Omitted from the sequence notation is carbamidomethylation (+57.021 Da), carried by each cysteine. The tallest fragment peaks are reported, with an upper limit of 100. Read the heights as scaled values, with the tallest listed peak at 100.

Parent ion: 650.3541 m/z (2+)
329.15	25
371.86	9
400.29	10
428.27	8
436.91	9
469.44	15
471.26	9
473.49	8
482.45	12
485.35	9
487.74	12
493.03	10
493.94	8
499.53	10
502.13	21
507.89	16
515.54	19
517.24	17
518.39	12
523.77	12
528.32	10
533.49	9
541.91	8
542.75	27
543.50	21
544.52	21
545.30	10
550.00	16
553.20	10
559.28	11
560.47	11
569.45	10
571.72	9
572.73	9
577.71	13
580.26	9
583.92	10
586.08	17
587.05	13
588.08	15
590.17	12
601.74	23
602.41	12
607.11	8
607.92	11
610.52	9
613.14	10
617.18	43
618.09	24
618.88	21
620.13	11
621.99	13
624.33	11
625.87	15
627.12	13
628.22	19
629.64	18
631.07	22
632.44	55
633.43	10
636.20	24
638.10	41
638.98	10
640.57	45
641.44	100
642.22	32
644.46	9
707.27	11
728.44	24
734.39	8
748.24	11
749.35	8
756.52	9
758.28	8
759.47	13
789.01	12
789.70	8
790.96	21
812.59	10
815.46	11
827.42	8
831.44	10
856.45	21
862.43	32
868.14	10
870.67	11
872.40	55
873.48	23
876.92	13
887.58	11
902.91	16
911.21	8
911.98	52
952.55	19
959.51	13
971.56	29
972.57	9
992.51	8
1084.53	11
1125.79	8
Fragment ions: {"559.28": "y6", "815.46": "y8 +QQ", "872.40": "y9 +G", "971.56": "y10 +V", "1084.53": "y11 +L", "329.15": "b3 +SQL", "428.27": "b4 +V", "485.35": "b5 +G", "641.44": "precursor-H2O++", "873.48": "y9 isotope", "972.57": "y10 isotope"}
Peptide candidates:
  SQLVGQQAQAAAK, 0.99
Share of listed intensity explained: 18%
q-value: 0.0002
Source protein: GYF domain-containing protein (CHLRE_09g396326v5, A0A2K3DEK7)
Protein's organism: Chlamydomonas reinhardtii
Order not shown by the fragments: S1-Q2, A8-K13

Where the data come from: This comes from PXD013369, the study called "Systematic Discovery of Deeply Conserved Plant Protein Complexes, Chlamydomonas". The sample was prepared from Chlamydomonas reinhardtii. The sample: run type: fraction series; strain: UTEX 2337 (cell wall-less); material: whole cells; extract: nuclear extract (CelLytic PN kit); method: size exclusion fractionation (BioSep-SEC-s4000), Orbitrap Fusion; fraction: 14. enzyme=trypsin. Fragment tolerance: 0.5 m/z.